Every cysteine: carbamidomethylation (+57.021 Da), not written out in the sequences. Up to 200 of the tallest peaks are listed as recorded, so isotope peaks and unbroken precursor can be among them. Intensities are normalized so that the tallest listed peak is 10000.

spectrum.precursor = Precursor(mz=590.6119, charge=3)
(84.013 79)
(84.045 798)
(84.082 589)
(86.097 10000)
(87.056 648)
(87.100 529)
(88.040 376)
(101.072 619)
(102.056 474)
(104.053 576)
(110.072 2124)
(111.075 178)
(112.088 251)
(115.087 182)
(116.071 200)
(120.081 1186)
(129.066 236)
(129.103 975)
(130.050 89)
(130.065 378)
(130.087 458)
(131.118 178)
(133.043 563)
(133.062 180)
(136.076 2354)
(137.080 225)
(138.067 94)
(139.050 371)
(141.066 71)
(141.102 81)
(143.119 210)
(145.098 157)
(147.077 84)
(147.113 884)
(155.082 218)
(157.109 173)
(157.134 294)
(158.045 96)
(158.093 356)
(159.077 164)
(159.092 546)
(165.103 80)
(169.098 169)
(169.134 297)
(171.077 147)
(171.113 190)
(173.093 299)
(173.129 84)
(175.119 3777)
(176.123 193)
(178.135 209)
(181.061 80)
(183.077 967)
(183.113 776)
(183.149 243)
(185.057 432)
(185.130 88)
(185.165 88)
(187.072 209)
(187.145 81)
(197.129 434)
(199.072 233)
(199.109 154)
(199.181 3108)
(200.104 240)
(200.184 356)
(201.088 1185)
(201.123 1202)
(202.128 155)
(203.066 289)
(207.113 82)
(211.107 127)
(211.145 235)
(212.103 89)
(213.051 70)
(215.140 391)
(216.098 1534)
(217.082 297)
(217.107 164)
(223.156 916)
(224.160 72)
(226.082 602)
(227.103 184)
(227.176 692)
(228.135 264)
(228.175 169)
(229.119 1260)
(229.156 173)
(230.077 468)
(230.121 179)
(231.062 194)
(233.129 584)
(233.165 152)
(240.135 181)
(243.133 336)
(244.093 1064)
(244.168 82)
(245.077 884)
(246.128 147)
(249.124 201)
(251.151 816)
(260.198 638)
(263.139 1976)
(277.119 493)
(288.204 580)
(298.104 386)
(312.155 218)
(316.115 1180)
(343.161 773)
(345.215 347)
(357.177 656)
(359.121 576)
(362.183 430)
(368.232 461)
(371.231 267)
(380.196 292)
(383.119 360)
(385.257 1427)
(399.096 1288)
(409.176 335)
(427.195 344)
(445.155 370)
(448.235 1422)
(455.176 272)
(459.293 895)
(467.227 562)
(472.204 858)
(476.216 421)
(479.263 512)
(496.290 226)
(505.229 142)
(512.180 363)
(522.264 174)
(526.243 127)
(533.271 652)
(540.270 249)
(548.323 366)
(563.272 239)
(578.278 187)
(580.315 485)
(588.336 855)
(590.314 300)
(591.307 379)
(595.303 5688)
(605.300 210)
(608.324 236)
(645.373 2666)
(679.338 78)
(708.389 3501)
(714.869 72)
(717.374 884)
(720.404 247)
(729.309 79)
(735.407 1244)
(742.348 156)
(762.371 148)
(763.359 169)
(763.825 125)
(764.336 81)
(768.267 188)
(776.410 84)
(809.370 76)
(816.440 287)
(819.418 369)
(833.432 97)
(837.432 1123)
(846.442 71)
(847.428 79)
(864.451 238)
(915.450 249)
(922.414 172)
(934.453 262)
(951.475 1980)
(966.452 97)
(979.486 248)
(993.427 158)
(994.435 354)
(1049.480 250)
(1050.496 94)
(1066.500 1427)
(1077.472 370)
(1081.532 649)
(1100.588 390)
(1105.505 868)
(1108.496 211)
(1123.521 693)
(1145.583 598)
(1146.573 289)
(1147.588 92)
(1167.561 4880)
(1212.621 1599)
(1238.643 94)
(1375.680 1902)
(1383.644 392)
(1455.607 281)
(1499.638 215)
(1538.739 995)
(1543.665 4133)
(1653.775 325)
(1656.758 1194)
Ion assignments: 175.12 y_1 +R, 288.20 y_2 +L, 385.26 y_3 +P, 548.32 y_4 +Y, 645.37 y_5 +P, 776.41 y_6 +M, 833.43 y_7 +G, 1145.58 y_10 +PNT, 1383.64 y_12 +TD[Cation:Na], 1543.67 y_13 +C, 1656.76 y_14 +I, 227.18 b_2 +II, 994.44 b_9, 157.11 y_1-H2O, 158.09 y_1-NH3, 368.23 y_3-NH3, 380.20 y_6-NH3 2+, 763.83 y_13-NH3 2+, 199.18 a_2, 399.10 internal CTD[Cation:Na], 512.18 internal ICTD[Cation:Na], 86.10 imm L/I, 87.06 imm N, 104.05 imm M, 112.09 imm R-NH3, 133.04 imm C(cam), 136.08 imm Y, 87.10 imm L/I 13C, 137.08 imm Y 13C, 176.12 y_1 13C, 200.18 a_2 13C
Peptide: IICTDPNTGMPYPLR, carrying a sodium ion in place of a proton (+21.982 Da) at an undetermined site
Est. probability: 90%
Source protein: Biotin carboxylase (SMACR_09567, A0A8S8ZG96)
Position in protein: 1445-1459
Observed mass: 1768.814 Da

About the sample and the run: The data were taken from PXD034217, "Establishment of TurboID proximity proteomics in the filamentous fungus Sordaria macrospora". Material from Sordaria macrospora was analysed. Recorded for this sample: material: mycelium; medium: Sordaria Westergaard's medium with 50 nM biotin and 40 mg/L arginine; time: 4 days growth; treatment: biotin boost 10 µM, 30 min; extract: biotin affinity purification (Strep-Tactin). Enzymatic digestion was performed using trypsin. The instrument used was Q Exactive HF. Note that fragments of known charge are reported as if singly charged.